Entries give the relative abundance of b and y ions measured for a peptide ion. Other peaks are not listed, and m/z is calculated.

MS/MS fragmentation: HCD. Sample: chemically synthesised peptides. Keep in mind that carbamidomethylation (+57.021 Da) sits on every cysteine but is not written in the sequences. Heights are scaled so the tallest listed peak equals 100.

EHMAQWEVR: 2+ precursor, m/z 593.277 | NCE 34
175.119 64 <y1>
267.109 69 <b2>
274.187 31 <y2>
398.149 22 <b3>
403.230 7 <y3>
469.186 2 <b4>
528.756 24 <y8²⁺>
589.309 20 <y4>
717.368 26 <y5>
783.324 2 <b6>
788.405 83 <y6>
919.445 100 <y7>

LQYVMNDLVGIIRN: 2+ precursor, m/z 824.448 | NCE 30
133.061 2 <y1>
242.150 100 <b2>
289.162 13 <y2>
402.246 18 <y3>
405.213 50 <b3>
504.282 9 <b4>
515.330 4 <y4>
572.352 45 <y5>
635.322 1 <b5>
671.420 19 <y6>
784.504 18 <y7>
864.392 2 <b7>
899.531 15 <y8>
1013.574 34 <y9>
1144.614 58 <y10>
1243.683 25 <y11>
1406.746 42 <y12>

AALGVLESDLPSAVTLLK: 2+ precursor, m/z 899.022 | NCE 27
147.113 4 <y1>
256.166 7 <b3>
260.197 7 <y2>
313.187 38 <b4>
373.281 5 <y3>
412.255 58 <b5>
474.329 18 <y4>
525.340 21 <b6>
573.397 5 <y5>
644.434 3 <y6>
654.382 17 <b7>
693.398 2 <y13²⁺>
731.466 3 <y7>
741.414 6 <b8>
827.985 12 <y16²⁺>
828.519 93 <y8>
856.441 16 <b9>
941.603 27 <y9>
969.525 13 <b10>
1056.630 29 <y10>
1143.662 81 <y11>
1272.705 83 <y12>
1323.715 3 <b14>
1385.789 100 <y13>
1484.857 7 <y14>
1541.879 10 <y15>

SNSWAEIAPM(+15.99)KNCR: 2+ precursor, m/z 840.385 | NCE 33
175.119 7 <y1>
202.082 37 <b2>
289.114 48 <b3>
335.150 7 <y2>
446.710 4 <y7²⁺>
449.193 13 <y3>
475.194 9 <b4>
503.252 2 <y8²⁺>
546.231 13 <b5>
567.773 6 <y9²⁺>
577.287 9 <y4>
603.292 12 <y10²⁺>
673.314 2 <b12²⁺>
675.273 16 <b6>
696.332 12 <y11²⁺>
724.323 4 <y5>
739.848 10 <y12²⁺>
753.329 4 <b13²⁺>
788.357 4 <b7>
796.869 2 <y13²⁺>
821.376 100 <y6>
859.394 2 <b8>
892.413 82 <y7>
1005.497 46 <y8>
1134.539 42 <y9>
1205.577 43 <y10>
1391.656 4 <y11>
1478.688 2 <y12>

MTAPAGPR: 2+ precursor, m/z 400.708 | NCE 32
175.119 19 <y1>
233.095 11 <b2>
249.145 61 <y5²⁺>
272.172 5 <y2>
284.664 4 <y6²⁺>
329.193 12 <y3>
400.230 35 <y4>
497.283 100 <y5>
568.320 65 <y6>
669.368 48 <y7>

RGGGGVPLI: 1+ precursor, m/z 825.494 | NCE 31
214.130 11 <b2>
245.186 9 <y2>
342.239 100 <y3>
385.194 14 <b5>
484.263 64 <b6>
694.399 38 <b8>

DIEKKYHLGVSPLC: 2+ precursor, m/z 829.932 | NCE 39
179.048 100 <y1>
229.118 26 <b2>
292.133 51 <y2>
358.161 7 <b3>
389.185 70 <y3>
457.740 2 <b7²⁺>
476.217 15 <y4>
486.256 5 <b4>
514.282 4 <b8²⁺>
542.793 3 <b9²⁺>
592.327 2 <b10²⁺>
614.351 7 <b5>
635.843 3 <b11²⁺>
684.370 2 <b12²⁺>
745.391 1 <y7>
777.414 8 <b6>
882.450 5 <y8>
914.473 6 <b7>
1027.557 4 <b8>
1045.514 2 <y9>
1084.579 3 <b9>
1173.609 2 <y10>
1183.647 3 <b10>
1270.679 3 <b11>

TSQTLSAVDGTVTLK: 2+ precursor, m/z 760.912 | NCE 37
147.113 35 <y1>
189.087 21 <b2>
260.197 30 <y2>
317.146 35 <b3>
361.245 82 <y3>
418.193 34 <b4>
460.313 36 <y4>
561.361 10 <y5>
618.382 75 <y6>
733.409 51 <y7>
832.477 46 <y8>
903.515 42 <y9>
990.547 100 <y10>
1103.631 34 <y11>
1204.678 24 <y12>

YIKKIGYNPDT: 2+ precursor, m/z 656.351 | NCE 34
120.066 5 <y1>
235.092 10 <y2>
277.155 16 <b2>
332.145 100 <y3>
405.250 5 <b3>
433.760 3 <b7²⁺>
446.188 9 <y4>
490.782 4 <b8²⁺>
518.277 3 <y9²⁺>
533.345 11 <b4>
539.308 3 <b9²⁺>
574.819 4 <y10²⁺>
596.822 19 <b10²⁺>
646.429 20 <b5>
666.273 2 <y6>
703.450 7 <b6>
779.357 4 <y7>
866.513 15 <b7>
907.452 14 <y8>
980.556 26 <b8>
1035.547 33 <y9>
1148.631 2 <y10>
1192.636 1 <b10>

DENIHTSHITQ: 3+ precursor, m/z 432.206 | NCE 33
147.076 100 <y1>
245.077 34 <b2>
248.124 85 <y2>
359.120 13 <b3>
361.208 3 <y3>
412.206 14 <y7²⁺>
467.704 15 <b8²⁺>
468.749 3 <y8²⁺>
498.267 2 <y4>
525.770 7 <y9²⁺>
574.770 2 <b10²⁺>
585.299 3 <y5>
590.291 2 <y10²⁺>
609.263 3 <b5>
686.347 5 <y6>
710.310 2 <b6>
797.342 3 <b7>
823.406 7 <y7>
934.401 4 <b8>

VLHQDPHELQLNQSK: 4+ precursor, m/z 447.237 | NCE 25
147.113 4 <y1>
213.160 3 <b2>
234.145 15 <y2>
238.627 1 <y4²⁺>
295.169 4 <y5²⁺>
297.156 3 <b5²⁺>
350.219 10 <b3>
362.203 18 <y3>
398.547 1 <y10³⁺>
399.872 10 <b10³⁺>
414.212 7 <b7²⁺>
476.246 72 <y4>
478.733 41 <b8²⁺>
525.262 2 <y13³⁺>
535.275 59 <b9²⁺>
562.957 1 <y14³⁺>
589.330 42 <y5>
593.304 68 <b5>
597.317 8 <y10²⁺>
599.304 100 <b10²⁺>
655.846 11 <b11²⁺>
712.868 3 <b12²⁺>
827.416 3 <b7>

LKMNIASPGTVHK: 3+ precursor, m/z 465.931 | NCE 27
147.113 11 <y1>
242.186 8 <b2>
284.172 18 <y2>
300.681 3 <b5²⁺>
319.685 80 <y6²⁺>
336.199 3 <b6²⁺>
363.201 20 <y7²⁺>
379.715 6 <b7²⁺>
383.240 3 <y3>
484.288 7 <y4>
487.270 16 <b4>
541.309 28 <y5>
577.803 9 <y11²⁺>
600.354 30 <b5>
638.362 100 <y6>
641.850 8 <y12²⁺>
671.391 16 <b6>
725.394 61 <y7>
758.423 16 <b7>
796.431 16 <y8>
909.515 2 <y9>

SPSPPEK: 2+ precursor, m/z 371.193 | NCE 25
147.113 8 <y1>
185.092 52 <b2>
235.634 6 <y4²⁺>
272.124 6 <b3>
276.155 2 <y2>
279.150 6 <y5²⁺>
327.676 100 <y6²⁺>
373.208 20 <y3>
470.261 55 <y4>
557.293 68 <y5>
595.272 2 <b6>
654.346 9 <y6>

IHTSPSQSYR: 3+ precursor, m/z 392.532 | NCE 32
175.119 60 <y1>
251.150 72 <b2>
338.182 23 <y2>
352.198 25 <b3>
425.214 100 <y3>
439.230 65 <b4>
553.273 49 <y4>
640.305 15 <y5>